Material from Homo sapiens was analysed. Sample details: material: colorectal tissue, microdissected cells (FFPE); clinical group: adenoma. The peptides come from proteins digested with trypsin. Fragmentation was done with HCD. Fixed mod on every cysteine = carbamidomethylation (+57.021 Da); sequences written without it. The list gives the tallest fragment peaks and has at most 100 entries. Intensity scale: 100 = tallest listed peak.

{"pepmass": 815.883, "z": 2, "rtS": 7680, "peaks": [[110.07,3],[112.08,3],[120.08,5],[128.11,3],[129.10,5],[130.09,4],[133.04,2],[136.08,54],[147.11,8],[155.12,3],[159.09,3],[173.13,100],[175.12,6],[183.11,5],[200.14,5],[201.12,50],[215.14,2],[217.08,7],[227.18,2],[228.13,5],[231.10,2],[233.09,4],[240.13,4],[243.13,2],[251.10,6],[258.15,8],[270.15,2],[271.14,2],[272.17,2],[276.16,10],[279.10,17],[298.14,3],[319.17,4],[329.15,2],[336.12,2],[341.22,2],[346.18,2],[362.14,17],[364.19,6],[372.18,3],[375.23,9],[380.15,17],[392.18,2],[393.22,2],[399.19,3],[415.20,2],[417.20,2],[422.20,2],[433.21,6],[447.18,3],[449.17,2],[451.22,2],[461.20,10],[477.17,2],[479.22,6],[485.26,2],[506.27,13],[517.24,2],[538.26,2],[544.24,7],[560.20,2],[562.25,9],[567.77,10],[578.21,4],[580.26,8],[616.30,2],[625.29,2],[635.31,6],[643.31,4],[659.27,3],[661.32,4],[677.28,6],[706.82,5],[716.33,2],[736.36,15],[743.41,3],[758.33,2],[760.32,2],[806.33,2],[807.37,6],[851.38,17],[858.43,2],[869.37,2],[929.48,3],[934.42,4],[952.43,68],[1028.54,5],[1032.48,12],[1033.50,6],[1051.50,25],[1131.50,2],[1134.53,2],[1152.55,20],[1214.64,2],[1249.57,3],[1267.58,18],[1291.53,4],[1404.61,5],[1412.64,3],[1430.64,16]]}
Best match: SIYDTVTDTEMVEK (0.99)
Chemical formula: C69H111N15O28S
Explained intensity: 77%
Backbone bonds with an ion: 12 of 13
Stretches of unproven order: S1-I2
Peak identities: 173.13 a2, 952.43 y8, 136.08 Imm-Y, 201.12 b2, 1051.50 y9, 1152.55 y10, 1267.58 y11, 279.10 internal YD, 362.14 internal TEM, 380.15 internal YDT, 851.38 y7, 1430.64 y12, 736.36 y6, 506.27 y4, 276.16 y2, 461.20 b4-H2O, 567.77 y10-H2O++, 375.23 y3, 562.25 b5-H2O, 258.15 y2-H2O, 147.11 y1, 580.26 b5, 217.08 internal DT, 479.22 b4, 807.37 prec-NH3++, 251.10 internal YD-CO, 364.19 b3, 635.31 y5, 129.10 y1-H2O, 183.11 b2-H2O, 706.82 y12-H2O++, 130.09 y1-NH3, 934.42 y8-H2O, 661.32 b6-H2O, 1249.57 y11-H2O, 1412.64 y12-H2O, 346.18 b3-H2O, 625.29 y11-H2O++, 392.18 internal IYD, 451.22 a4, 231.10 internal TE, 1134.53 y10-H2O, 477.17 internal DTEM, 417.20 internal DTVT
Likely interfering peptide: QVICVYTDDFTDR [z=2] - 175.12 y1, 228.13 b2, 341.22 b3, 538.26 y4, 869.37 y7, 1131.50 y9, 1291.53 y10, 1404.61 y11